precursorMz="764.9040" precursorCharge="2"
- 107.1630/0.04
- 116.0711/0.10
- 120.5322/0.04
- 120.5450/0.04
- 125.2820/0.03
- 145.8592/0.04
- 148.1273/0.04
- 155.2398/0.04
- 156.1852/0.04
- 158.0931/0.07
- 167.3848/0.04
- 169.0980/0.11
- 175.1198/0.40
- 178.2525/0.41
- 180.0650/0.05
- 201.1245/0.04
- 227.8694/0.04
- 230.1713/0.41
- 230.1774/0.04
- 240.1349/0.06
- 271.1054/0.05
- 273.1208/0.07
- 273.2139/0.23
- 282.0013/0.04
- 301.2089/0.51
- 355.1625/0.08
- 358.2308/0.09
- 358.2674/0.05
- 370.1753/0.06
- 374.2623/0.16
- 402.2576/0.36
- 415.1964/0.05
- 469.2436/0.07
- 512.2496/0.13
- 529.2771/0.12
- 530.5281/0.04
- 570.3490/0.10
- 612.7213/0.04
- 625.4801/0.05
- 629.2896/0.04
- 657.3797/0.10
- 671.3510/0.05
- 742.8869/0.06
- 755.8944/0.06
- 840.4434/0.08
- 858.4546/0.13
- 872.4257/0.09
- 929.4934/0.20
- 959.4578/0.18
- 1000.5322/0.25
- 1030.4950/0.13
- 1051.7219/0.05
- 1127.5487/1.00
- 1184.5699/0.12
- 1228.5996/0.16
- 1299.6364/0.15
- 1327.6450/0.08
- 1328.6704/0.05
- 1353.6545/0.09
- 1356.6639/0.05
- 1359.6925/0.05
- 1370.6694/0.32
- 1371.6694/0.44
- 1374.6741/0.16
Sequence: (+229.16)-ATPASGGSAAPAADR - confident, 99%
Elemental formula: C60[13C]4H106N19[15N]O23; Calculated monoisotopic mass: 1527.7844 Da; Error: +5.9 ppm; Bond coverage: 9 of 14; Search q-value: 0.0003; Protein's organism: Desulfitobacterium hafniense; Cleavage: one end was not made by the enzyme; Order taken from the database: G6-S8, P11-D14
Ion assignments: y1-NH3 = 158.0931; int(PA) = 169.0980; y1 = 175.1198; cleaved tag = 230.1713; int(AAP) = 240.1349; y2-NH3 = 273.1208; a1 = 273.2139; b1 = 301.2089; int(PAAD) = 355.1625; int(PASGG) = 370.1753; a2 = 374.2623; b2 = 402.2576; y4-NH3 = 415.1964; y5-NH3 = 512.2496; y5 = 529.2771; b4 = 570.3490; b5 = 657.3797; y7 = 671.3510; p-H2O^2 = 755.8944; b8-H2O = 840.4434; b8 = 858.4546; y10 = 872.4257; b9 = 929.4934; y11 = 959.4578; b10 = 1000.5322; y12 = 1030.4950; y13 = 1127.5487; y14 = 1228.5996

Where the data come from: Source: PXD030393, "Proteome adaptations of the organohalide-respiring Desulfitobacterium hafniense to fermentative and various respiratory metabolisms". The sample was prepared from Desulfitobacterium hafniense DCB-2. The sample: strain: DCB-2; material: cells; extract: OFF-Gel peptide fraction; fraction: 06. Protease: trypsin. Tandem mass spectra were obtained on Orbitrap Fusion Lumos by means of HCD fragmentation.